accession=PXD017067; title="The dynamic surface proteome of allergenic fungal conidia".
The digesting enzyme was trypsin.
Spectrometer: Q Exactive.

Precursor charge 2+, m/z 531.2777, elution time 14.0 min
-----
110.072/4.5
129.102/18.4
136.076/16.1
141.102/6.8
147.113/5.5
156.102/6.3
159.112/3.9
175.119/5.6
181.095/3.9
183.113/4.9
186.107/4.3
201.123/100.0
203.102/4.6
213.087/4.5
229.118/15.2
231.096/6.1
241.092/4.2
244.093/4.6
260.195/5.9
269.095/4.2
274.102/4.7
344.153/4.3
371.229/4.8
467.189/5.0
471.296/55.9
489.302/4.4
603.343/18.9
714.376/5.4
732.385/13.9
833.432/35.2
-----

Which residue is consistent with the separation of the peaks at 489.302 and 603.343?
The distance between the peaks is 114.041, which fits the residue mass of asparagine (N), 114.043.

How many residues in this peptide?
It has 9 residues.

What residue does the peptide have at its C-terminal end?
The residue is lysine (K).

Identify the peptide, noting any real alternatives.
DITENTQLK
Certainty: 0.99

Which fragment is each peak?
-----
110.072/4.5 unknown
129.102/18.4 y1-H2O+
136.076/16.1 unknown
141.102/6.8 unknown
147.113/5.5 y1+
156.102/6.3 unknown
159.112/3.9 unknown
175.119/5.6 unknown
181.095/3.9 unknown
183.113/4.9 unknown
186.107/4.3 unknown
201.123/100.0 a2+
203.102/4.6 int TE-CO
213.087/4.5 int TE-H2O
229.118/15.2 b2+
231.096/6.1 int TE
241.092/4.2 unknown
244.093/4.6 int EN
260.195/5.9 y2+
269.095/4.2 unknown
274.102/4.7 unknown
344.153/4.3 int NTQ
371.229/4.8 y3-NH3+
467.189/5.0 unknown
471.296/55.9 y4-H2O+
489.302/4.4 y4+
603.343/18.9 y5+
714.376/5.4 y6-H2O+
732.385/13.9 y6+
833.432/35.2 y7+
-----

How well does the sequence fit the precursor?
Taking 531.2773 as the calculated m/z, the error equals +0.7 ppm.

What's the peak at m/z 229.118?
The peak at m/z 229.118 comes from b2+, that is, the first 2 residues (DI), charge 1+.

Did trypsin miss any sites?
It has none.

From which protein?
Protein ecm33 (ecm33, Q4WNS8, Aspergillus fumigatus), residues 162 to 170.